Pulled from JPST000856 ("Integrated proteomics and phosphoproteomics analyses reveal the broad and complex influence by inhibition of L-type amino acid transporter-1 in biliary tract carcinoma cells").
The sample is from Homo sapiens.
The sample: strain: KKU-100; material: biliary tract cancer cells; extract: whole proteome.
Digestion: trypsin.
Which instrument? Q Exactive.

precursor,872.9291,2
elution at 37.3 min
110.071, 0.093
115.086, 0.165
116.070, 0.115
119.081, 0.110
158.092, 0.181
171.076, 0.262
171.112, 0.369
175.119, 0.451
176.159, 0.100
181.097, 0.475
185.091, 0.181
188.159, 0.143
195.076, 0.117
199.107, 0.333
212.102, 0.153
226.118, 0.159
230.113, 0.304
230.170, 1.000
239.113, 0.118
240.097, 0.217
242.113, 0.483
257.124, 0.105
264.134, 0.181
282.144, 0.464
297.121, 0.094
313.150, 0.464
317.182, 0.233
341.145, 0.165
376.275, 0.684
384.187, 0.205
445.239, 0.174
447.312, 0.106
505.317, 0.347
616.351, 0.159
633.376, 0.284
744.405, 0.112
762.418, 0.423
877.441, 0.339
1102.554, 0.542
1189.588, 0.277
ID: PTTQQSPQDEQEK(tmt)
Certainty: almost certain
Also possible: nothing close
Elemental formula: C69[13C]4H118N19[15N]O29 | Calculated mass: 1743.8478 Da | Mass error: -2.4 ppm | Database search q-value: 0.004 | From protein: Vacuolar protein sorting-associated protein 35 (VPS35, Q96QK1) | Residues: 2-14 | Precursor neutral mass: 1743.844 Da
Explained peaks:
110.071, 0.093 [?]
115.086, 0.165 [?]
116.070, 0.115 [?]
119.081, 0.110 [?]
158.092, 0.181 [?]
171.076, 0.262 [?]
171.112, 0.369 [a2]
175.119, 0.451 [?]
176.159, 0.100 [?]
181.097, 0.475 [b2-H2O]
185.091, 0.181 [int. SP]
188.159, 0.143 [?]
195.076, 0.117 [?]
199.107, 0.333 [b2]
212.102, 0.153 [int. TQ-H2O]
226.118, 0.159 [int. PQ]
230.113, 0.304 [int. TQ]
230.170, 1.000 [whole tag]
239.113, 0.118 [?]
240.097, 0.217 [?]
242.113, 0.483 [?]
257.124, 0.105 [int. QQ]
264.134, 0.181 [?]
282.144, 0.464 [b3-H2O]
297.121, 0.094 [?]
313.150, 0.464 [int. QSP]
317.182, 0.233 [?]
341.145, 0.165 [int. PQD]
376.275, 0.684 [y1]
384.187, 0.205 [?]
445.239, 0.174 [?]
447.312, 0.106 [?]
505.317, 0.347 [y2]
616.351, 0.159 [y3-NH3]
633.376, 0.284 [y3]
744.405, 0.112 [y4-H2O]
762.418, 0.423 [y4]
877.441, 0.339 [y5]
1102.554, 0.542 [y7]
1189.588, 0.277 [y8]